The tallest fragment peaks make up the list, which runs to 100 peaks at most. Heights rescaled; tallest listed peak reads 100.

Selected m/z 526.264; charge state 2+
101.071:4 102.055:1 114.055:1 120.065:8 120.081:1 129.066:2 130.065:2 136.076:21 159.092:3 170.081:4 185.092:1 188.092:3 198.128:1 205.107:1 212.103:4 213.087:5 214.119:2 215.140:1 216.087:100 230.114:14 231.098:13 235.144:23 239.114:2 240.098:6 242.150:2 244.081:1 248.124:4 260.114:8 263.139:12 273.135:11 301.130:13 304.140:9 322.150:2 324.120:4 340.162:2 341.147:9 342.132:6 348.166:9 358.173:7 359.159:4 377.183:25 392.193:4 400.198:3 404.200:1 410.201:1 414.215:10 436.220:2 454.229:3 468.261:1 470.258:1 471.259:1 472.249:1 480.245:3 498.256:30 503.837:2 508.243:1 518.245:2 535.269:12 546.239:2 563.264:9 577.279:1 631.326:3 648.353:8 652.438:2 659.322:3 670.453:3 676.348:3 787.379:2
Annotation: 120.065 is y1, 248.124 is y2, 263.139 is b2, 377.183 is b3, 563.264 is b4, 676.348 is b5, 102.055 is y1-H2O, 230.114 is y2-H2O, 231.098 is y2-NH3, 358.173 is y3-H2O, 359.159 is y3-NH3, 471.259 is y4-H2O, 546.239 is b4-NH3, 659.322 is b5-NH3, 787.379 is b6-NH3, 235.144 is a2, 535.269 is a4, 648.353 is a5, 400.198 is int(VNW), 414.215 is int(NWI), 101.071 is Imm-Q, 136.076 is Imm-Y, 159.092 is Imm-W
Best match: YVNWIQQT
Estimated probability: 0.99
Modified residues: none | Molecular formula: C49H70N12O14 | Calculated mass: 1050.5134 Da | Explained intensity: 41% | Cleavages seen: 6 of 7 | Precursor neutral mass: 1050.513 Da

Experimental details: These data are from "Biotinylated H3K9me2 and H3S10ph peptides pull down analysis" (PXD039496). Taxon: Mus musculus. Proteins were subjected to digestion with trypsin. Spectrometer: Orbitrap Fusion Lumos. Multiply charged fragments may be listed at their singly charged m/z, since the data were charge-deconvoluted.